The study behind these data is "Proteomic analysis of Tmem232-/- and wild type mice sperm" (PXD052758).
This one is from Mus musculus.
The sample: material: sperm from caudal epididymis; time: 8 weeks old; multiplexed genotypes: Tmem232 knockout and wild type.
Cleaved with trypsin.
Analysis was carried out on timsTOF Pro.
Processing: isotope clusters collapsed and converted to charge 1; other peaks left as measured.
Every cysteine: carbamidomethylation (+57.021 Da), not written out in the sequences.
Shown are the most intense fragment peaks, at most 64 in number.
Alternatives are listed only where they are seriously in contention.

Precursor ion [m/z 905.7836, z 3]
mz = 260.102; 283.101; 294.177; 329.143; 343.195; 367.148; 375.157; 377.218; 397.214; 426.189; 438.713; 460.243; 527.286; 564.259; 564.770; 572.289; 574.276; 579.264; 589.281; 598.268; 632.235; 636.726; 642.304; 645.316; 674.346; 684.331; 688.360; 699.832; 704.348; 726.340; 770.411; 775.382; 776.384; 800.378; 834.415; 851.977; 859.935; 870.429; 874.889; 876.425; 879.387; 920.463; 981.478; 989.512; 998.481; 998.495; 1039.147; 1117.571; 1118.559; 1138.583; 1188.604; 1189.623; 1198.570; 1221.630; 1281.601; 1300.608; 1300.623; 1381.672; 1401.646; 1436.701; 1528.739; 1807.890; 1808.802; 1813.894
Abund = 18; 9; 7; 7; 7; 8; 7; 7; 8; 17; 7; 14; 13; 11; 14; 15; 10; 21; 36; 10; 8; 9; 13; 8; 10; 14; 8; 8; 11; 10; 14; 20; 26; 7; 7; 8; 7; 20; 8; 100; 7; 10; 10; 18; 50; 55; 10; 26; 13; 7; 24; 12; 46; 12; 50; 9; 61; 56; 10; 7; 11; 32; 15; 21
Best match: FPLSEGAPAQEATVEAQLTSVEESPK
Confidence: high, 90%
Bonds covered: 12 of 25
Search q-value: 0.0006
Species: Mus musculus
Observed mass: 2714.329 Da
Residues whose order the peaks leave open: F1-E5, G6-A9, E11-A12, T13-E15, E23-K26
Fragment matches: 329.14 int(AQE), 343.20 int(QLT), 438.71 y8^2, 460.24 y4, 574.28 b5, 589.28 y5, 684.33 b7-H2O, 688.36 y6, 775.38 y7, 870.43 b9, 876.43 y8, 981.48 b10-NH3, 989.51 y9, 998.50 b10, 1117.57 y10, 1188.60 y11, 1198.57 b12, 1281.60 b13-H2O, 1300.62 y12-NH3, 1381.67 b14-NH3